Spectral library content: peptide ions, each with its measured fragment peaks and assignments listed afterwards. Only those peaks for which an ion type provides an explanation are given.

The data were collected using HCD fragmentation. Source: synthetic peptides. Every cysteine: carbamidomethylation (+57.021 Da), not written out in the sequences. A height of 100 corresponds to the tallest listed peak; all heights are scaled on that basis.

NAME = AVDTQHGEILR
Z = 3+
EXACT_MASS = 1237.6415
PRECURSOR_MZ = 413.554
mz Int. annotation
143.12 100 a2
587.35 84 y5
724.41 57 y6
362.71 49 y6^2
534.78 38 y9^2
418.23 26 y7-NH3^2
110.07 26 imm H
189.09 23 internal DT-CO
175.12 22 y1
171.11 17 b2
217.08 17 internal DT
417.73 17 y7-H2O^2
477.26 13 y8^2
401.29 12 y3
525.77 11 y9-H2O^2
199.07 11 internal DT-H2O
852.47 8 y7
530.33 8 y4
288.20 7 y2
835.44 6 y7-NH3
584.31 5 y10^2
271.18 4 y2-NH3
215.10 3 internal VD
230.11 3 internal TQ
300.16 3 internal GEI
158.09 3 y1-NH3
468.26 3 y8-H2O^2
707.38 3 y6-NH3
306.12 2 internal HGE-H2O
367.17 2 internal TQH
324.13 2 internal HGE
212.10 2 internal TQ-H2O
//
Confidence in the match: confident

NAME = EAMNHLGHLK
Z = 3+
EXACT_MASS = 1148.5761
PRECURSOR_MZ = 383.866
mz Int. annotation
409.73 100 y7^2
475.26 82 y8^2
352.71 50 y6^2
454.28 44 y4
466.74 43 y8-NH3^2
567.36 42 y5
401.22 41 y7-NH3^2
147.11 33 y1
510.77 28 y9^2
129.10 27 y1-H2O
260.20 26 y2
183.08 25 b2-H2O
110.07 25 imm H
377.86 24 precursor-H2O^3
252.11 21 internal NH
704.42 19 y6
130.09 15 y1-NH3
308.17 14 internal HLG
317.17 14 y8^3
340.85 14 y9^3
397.26 10 y3
173.09 9 a2
314.12 9 b3-H2O
565.22 9 b5-H2O
818.46 8 y7
251.15 8 internal HL
246.09 7 internal MN
195.09 7 internal GH
365.19 7 internal NHL
421.26 6 internal LGHL
284.19 5 y5^2
735.33 5 b7-H2O
199.13 5 y3^2
//
Confidence in the match: confident

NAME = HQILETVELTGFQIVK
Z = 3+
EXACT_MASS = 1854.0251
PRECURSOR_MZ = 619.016
mz Int. annotation
704.37 100 b6-H2O
792.46 84 y7
266.12 79 b2
691.41 71 y6
621.33 68 b5
722.38 67 b6
379.21 64 b3
950.49 55 b8
147.11 50 y1
333.16 50 internal GFQ
492.29 49 b4
110.07 48 imm H
434.20 38 internal TGFQ
905.54 36 y8
821.45 35 b7
803.44 34 b7-H2O
120.08 32 imm F
102.06 31 imm E
361.20 31 b3-H2O
129.10 26 y1-H2O
130.09 26 y1-NH3
246.18 26 y2
359.26 26 y3
1034.59 25 y9
215.14 23 internal LT
634.39 23 y5
276.14 22 internal FQ
352.69 21 b6-H2O^2
487.33 20 y4
446.24 19 internal GFQI
402.22 16 b7-H2O^2
242.15 16 internal QI
201.12 15 internal TV
101.07 14 imm Q
173.13 14 internal TV-CO
214.15 14 internal QI-CO
249.10 13 b2-NH3
205.10 13 internal GF
229.12 13 internal VE
1016.57 13 y9-H2O
197.13 12 internal LT-H2O
177.10 11 internal GF-CO
306.14 10 internal TGF
//
Confidence in the match: confident

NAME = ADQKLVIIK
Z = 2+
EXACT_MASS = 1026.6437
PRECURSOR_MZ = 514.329
mz Int. annotation
147.11 100 y1
129.10 81 y1-H2O
130.09 67 y1-NH3
260.20 62 y2
655.38 61 b6
556.31 43 b5
412.79 39 y7-NH3^2
585.43 39 y5
373.28 29 y3
768.46 28 b7
713.53 27 y6
213.16 27 internal LV
326.24 25 internal LVI
538.30 24 b5-H2O
187.07 22 b2
472.35 22 y4
454.34 20 y4-H2O
159.08 17 a2
315.13 16 b3
478.81 12 y8^2
443.22 11 b4
244.09 11 internal DQ
101.07 11 imm Q
242.19 10 y2-H2O
199.18 9 internal II-CO
638.35 8 b6-NH3
370.24 7 internal QKL
824.56 7 y7-NH3
637.37 6 b6-H2O
627.38 6 a6
485.27 6 internal DQKL
740.47 6 a7
528.32 6 a5
185.16 6 internal LV-CO
751.44 6 b7-NH3
841.58 5 y7
341.26 5 internal KLV
469.31 5 internal QKLV
227.18 5 internal II
//
Confidence in the match: confident

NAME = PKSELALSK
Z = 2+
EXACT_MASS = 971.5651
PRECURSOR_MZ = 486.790
mz Int. annotation
129.10 100 y1-H2O
747.42 71 y7
147.11 37 y1
226.15 29 b2
438.26 24 y8^2
875.52 22 y8
130.09 17 y1-NH3
234.14 16 y2
826.47 13 b8
739.43 8 b7
201.12 6 y4-NH3^2
626.35 5 b6
//
Confidence in the match: confident